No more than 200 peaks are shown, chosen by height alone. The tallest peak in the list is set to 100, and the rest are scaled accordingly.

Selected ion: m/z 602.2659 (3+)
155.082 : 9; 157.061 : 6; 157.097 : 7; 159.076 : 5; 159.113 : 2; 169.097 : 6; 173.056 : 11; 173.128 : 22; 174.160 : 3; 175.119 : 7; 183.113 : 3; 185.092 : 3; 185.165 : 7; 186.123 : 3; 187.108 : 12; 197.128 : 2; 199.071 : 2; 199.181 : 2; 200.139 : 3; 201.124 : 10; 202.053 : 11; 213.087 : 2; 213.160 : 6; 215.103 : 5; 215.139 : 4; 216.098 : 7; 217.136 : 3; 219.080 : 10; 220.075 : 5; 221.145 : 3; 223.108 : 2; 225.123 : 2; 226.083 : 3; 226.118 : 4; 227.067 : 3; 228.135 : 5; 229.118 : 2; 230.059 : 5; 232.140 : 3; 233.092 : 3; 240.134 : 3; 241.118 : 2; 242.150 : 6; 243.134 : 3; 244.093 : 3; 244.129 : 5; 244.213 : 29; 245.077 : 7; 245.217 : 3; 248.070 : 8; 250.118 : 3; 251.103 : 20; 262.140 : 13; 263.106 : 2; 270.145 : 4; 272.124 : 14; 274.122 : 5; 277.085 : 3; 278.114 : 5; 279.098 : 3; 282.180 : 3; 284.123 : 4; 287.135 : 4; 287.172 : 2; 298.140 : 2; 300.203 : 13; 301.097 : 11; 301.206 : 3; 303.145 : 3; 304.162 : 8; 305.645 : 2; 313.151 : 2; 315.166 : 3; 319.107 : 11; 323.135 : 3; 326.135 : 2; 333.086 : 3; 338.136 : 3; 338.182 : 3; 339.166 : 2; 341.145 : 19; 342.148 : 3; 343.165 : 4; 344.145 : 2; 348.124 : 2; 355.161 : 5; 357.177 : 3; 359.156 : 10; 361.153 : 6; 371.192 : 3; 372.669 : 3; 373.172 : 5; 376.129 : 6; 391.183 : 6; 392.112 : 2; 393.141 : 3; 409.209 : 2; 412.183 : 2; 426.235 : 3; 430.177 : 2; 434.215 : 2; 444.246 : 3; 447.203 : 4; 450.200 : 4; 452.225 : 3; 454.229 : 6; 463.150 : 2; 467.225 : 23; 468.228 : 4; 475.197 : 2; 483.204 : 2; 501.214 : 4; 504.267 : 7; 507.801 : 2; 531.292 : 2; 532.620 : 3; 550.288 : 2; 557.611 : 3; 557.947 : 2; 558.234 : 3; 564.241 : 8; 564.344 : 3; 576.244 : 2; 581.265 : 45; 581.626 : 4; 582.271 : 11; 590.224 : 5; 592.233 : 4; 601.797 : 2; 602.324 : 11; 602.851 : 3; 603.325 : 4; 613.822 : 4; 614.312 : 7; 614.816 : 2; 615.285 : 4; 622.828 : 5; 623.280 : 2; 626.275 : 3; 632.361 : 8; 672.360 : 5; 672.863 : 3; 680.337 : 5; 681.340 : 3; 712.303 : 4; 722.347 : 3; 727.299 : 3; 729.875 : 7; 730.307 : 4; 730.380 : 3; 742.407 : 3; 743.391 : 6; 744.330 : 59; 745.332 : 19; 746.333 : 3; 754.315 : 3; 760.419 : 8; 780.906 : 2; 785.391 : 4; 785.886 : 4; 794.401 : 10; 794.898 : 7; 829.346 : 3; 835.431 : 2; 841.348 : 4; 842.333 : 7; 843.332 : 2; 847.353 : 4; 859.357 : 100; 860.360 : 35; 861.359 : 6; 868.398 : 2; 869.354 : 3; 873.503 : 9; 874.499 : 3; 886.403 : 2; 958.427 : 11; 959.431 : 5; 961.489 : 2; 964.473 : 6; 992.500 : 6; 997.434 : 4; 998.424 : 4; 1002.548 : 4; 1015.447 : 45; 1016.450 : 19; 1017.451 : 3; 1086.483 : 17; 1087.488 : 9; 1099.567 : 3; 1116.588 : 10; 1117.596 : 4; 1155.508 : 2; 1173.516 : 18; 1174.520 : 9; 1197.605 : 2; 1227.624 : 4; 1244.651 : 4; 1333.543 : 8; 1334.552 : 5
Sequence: GDVSIC[Carbamidomethyl]SAGVDYNYRE
Confidence in the match: 0.99
Lower-ranked matches: none
PTMs: carbamidomethylation on C6 | Elemental formula: C75H113N21O29S | Monoisotopic mass: 1803.7734 Da | Mass error: +1.4 ppm | Intensity explained: 58% | Cleavages seen: 13 of 15 | Species: Entamoeba histolytica
Assignments: 859.357 (y6), 744.330 (y5), 581.265 (y4), 1015.447 (y8), 860.360 (y6 isotope), 467.225 (y3), 173.128 (int(SI-CO)), 251.103 (int(DY-CO)), 1016.450 (y8 isotope), 745.332 (y5 isotope), 341.145 (b4-H2O), 1173.516 (y10), 1086.483 (y9), 272.124 (b3), 187.108 (int(VS)), 582.271 (y4 isotope), 958.427 (y7), 319.107 (int(C[Carbamidomethyl]SA)), 173.056 (b2), 301.097 (int(C[Carbamidomethyl]SA-H2O)), 359.156 (b4), 201.124 (int(SI)), 1087.488 (y9 isotope), 1174.520 (y10 isotope), 248.070 (int(C[Carbamidomethyl]S)), 1333.543 (y11), 304.162 (y2), 564.241 (y4-NH3), 216.098 (int(SAG)), 157.097 (int(GV)), 842.333 (y6-NH3), 361.153 (int(SIC[Carbamidomethyl])), 376.129 (int(C[Carbamidomethyl]SAG)), 454.229 (b5-H2O), 169.097 (int(VS-H2O)), 861.359 (y6 2nd isotope), 215.103 (int(DV)), 1334.552 (y11 isotope), 274.122 (int(IC[Carbamidomethyl])), 159.076 (int(SA)), 244.129 (a3), 278.114 (int(YN)), 220.075 (int(C[Carbamidomethyl]S-CO)), 230.059 (int(C[Carbamidomethyl]S-H2O)), 228.135 (int(AGV)), 959.431 (y7 isotope), 287.135 (y2-NH3), 450.200 (y3-NH3), 468.228 (y3 isotope), 841.348 (y6-H2O), 997.434 (y8-H2O), 998.424 (y8-NH3), 847.353 (b9), 746.333 (y5 2nd isotope), 279.098 (int(DY)), 372.669 (y5(2+)), 250.118 (int(YN-CO)), 342.148 (b4-H2O isotope), 727.299 (y5-NH3), 829.346 (b9-H2O), 183.113 (int(SI-H2O)), 393.141 (int(DYN)), 315.166 (int(SAGV)), 1017.451 (y8 2nd isotope), 434.215 (int(NYR)), 1155.508 (y10-H2O), 159.113 (int(VS-CO)), 843.332 (y6-NH3 isotope)
Apparently also in the isolation window: AM[Oxidation]EDVQNEIQKIEDK (3+, m/z 602.62): 219.080 (b2), 262.140 (y2), 348.124 (b3), 391.183 (y3), 463.150 (b4), 504.267 (y4), 632.361 (y5), 760.419 (y6), 873.503 (y7), 1002.548 (y8), 1116.588 (y9), 1244.651 (y10)

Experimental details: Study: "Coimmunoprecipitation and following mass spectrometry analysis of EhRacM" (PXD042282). Source species: Entamoeba histolytica HM-1:IMSS. Experimental condition: strain: HM-1:IMSS; material: trophozoites; genotype: empty vector (pEhEx-HA mock); treatment: DSP crosslinking; medium: BIS medium; extract: anti-HA co-immunoprecipitation eluate. Proteins were digested with trypsin. Mass spectrometer: Orbitrap Fusion Lumos.